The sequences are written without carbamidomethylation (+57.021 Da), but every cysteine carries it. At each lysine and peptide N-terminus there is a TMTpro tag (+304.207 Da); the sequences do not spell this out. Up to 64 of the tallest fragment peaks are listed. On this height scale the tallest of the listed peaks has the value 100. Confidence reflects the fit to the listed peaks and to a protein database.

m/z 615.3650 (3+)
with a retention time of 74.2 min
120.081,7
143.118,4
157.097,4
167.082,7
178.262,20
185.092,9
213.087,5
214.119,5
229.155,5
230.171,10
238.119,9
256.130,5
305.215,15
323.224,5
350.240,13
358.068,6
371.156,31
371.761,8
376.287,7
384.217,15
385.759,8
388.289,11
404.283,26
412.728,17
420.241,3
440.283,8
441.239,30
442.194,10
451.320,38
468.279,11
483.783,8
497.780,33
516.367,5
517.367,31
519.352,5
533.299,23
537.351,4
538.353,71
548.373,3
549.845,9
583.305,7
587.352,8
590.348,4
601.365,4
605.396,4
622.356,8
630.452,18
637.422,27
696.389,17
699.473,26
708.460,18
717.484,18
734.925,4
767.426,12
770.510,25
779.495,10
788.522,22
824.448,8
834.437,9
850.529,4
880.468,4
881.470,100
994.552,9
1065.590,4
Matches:
1. TTPYQVAAGISK (99%)
Mods: only the fixed ones | Calculated mass: 1843.0700 Da | Error: +1.7 ppm | Bond coverage: 6 of 11 | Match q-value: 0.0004
Peaks accounted for:
ion	m/z
whole tag	305.215
y1	451.320
y2	538.353
y4	708.460
b4	767.426
y5	779.495
y6	850.529
b6	994.552
b7	1065.590

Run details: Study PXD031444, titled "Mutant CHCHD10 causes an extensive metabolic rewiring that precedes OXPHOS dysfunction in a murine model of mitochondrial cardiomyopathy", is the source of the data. Organism: Mus musculus. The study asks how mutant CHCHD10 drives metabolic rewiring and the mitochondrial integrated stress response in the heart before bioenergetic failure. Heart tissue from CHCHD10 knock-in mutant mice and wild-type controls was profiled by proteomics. Conditions of this sample: material: heart. Peptides were produced with trypsin as the protease. These are HCD spectra acquired on Orbitrap Fusion Lumos.